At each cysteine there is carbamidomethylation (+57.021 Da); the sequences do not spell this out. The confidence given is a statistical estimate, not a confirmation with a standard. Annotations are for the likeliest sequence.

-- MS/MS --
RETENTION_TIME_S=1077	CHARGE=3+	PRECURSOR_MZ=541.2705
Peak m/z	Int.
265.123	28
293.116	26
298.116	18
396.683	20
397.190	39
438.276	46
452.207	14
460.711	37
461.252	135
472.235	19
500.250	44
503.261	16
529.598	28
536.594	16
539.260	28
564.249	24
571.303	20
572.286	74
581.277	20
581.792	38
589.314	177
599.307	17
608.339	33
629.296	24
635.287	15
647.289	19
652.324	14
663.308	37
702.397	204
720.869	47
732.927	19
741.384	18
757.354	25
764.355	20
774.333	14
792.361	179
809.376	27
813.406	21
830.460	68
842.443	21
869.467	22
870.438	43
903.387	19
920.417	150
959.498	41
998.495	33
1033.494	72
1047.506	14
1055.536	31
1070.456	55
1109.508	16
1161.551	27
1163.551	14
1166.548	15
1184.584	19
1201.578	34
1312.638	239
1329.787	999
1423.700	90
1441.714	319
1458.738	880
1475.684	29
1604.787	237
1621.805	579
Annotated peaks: y3 461.252, y4 589.314, y5 702.397, y6 830.460, y7 959.498, y11 1458.738, b2 293.116, b4 564.249, b5 663.308, b6 792.361, b6++ 396.683, b7 920.417, b7++ 460.711, b8 1033.494, b9 1161.551, b9++ 581.277, b11 1475.684, y4-H2O 571.303, y4-NH3 572.286, y11-NH3 1441.714, y11-H2O++ 720.869, b6-H2O 774.333, b7-NH3 903.387, a2 265.123, a6 764.355, precursor 1621.805, int. EDRV 500.250
Best candidate: YEDRVEQLQWQK
Estimated probability: 0.99
Runners-up: none found
PTMs: none
Molecular formula: C72H108N20O23
Calculated monoisotopic mass: 1620.7896 Da
Explained intensity: 58%
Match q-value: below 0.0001
Observed mass: 1620.790 Da

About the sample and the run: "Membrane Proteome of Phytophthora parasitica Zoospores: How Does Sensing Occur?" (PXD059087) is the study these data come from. Biological source: Phytophthora nicotianae. Experimental condition: material: zoospore flagella membrane fraction; time: zoospore stage; medium: V8 liquid medium, then 2% water agar for 7 days, zoospores released in water; extract: membrane-enriched (Mem-PER), SDS-PAGE gel band in-gel tryptic digest. The protein sample was treated with trypsin for digestion. Note that the instrument was timsTOF Pro.